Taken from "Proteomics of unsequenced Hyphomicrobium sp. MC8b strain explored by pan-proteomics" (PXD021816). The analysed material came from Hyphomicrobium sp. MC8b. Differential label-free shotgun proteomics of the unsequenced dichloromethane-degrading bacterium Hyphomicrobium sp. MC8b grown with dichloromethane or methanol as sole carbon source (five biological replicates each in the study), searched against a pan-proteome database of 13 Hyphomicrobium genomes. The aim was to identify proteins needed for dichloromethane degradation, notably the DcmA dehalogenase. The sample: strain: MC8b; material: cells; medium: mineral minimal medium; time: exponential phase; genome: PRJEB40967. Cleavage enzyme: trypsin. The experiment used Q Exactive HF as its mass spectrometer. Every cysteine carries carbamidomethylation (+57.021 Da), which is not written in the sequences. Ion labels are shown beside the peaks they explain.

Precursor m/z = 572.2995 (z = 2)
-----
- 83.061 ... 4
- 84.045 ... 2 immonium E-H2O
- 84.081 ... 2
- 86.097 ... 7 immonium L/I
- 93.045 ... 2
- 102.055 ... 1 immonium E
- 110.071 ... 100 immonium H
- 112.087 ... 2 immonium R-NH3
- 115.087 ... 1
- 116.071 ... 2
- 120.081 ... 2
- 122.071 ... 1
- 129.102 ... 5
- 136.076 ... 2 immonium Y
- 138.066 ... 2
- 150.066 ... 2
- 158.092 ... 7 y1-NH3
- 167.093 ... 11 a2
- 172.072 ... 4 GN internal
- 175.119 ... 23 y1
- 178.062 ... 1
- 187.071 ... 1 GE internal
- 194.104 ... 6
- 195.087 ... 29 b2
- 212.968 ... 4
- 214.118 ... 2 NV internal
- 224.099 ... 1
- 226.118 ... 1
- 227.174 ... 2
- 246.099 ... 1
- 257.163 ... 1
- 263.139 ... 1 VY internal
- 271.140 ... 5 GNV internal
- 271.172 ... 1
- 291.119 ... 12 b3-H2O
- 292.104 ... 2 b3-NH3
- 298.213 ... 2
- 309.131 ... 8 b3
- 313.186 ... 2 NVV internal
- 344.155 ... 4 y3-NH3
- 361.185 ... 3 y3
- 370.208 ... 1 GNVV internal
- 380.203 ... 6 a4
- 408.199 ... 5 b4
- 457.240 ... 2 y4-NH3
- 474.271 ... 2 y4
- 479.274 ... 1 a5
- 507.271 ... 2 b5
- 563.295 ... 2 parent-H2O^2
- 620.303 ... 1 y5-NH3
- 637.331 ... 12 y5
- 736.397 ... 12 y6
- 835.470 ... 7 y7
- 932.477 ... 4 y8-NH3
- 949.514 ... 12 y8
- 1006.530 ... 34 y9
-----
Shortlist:
  HGNVVYLGER (confidence 0.99)
Chemical formula: C50H78N16O15
Calculated monoisotopic mass: 1142.5833 Da
Precursor mass error: +1.0 ppm
Matched intensity: 88%
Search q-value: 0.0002
Precursor neutral mass: 1142.584 Da
Residues whose order the peaks leave open: G8-E9